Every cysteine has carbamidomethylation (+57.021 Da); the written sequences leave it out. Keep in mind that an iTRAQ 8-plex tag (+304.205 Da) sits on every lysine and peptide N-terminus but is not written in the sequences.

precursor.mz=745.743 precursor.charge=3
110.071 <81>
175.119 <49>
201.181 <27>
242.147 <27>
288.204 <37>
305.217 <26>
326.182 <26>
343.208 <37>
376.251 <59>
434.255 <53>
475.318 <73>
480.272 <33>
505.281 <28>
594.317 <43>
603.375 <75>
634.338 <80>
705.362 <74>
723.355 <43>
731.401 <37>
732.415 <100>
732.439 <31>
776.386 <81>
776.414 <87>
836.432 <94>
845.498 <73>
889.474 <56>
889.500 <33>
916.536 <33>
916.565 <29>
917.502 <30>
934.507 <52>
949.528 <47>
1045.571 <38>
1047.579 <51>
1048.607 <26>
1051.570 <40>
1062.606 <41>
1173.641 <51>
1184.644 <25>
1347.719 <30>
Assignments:
  175.119 y1
  343.208 y3
  480.272 y4
  594.317 y5
  723.355 y6
  836.432 y7
  949.528 y8
  1062.606 y9
  376.251 b1
  475.318 b2
  603.375 b3
  732.415 b4
  845.498 b5
  916.536 b6
  1045.571 b7
  1173.641 b8
  326.182 y3-17
  110.071 imm. H
Best candidate: AVQEIAEQLLLENHPAR
How sure: high
Modifications: only the fixed ones
Theoretical neutral mass: 2234.2326 Da
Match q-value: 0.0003
Species: Mus musculus
Measured neutral mass: 2234.207 Da
Residues the ladder does not order: P15-A16

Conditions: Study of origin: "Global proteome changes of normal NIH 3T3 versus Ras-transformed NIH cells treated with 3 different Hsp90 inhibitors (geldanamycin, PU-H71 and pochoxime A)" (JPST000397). This one is from Mus musculus. Sample details: material: cultured fibroblast cells; time: 24 h treatment; medium: DMEM with 10% fetal bovine serum; mixed in run: normal NIH-3T3 and Ras-transformed NIH-3T3 cells treated with vehicle (DMSO), geldanamycin, PU-H71 or pochoxime A. Proteins were proteolysed with trypsin. Instrument: TripleTOF 5600.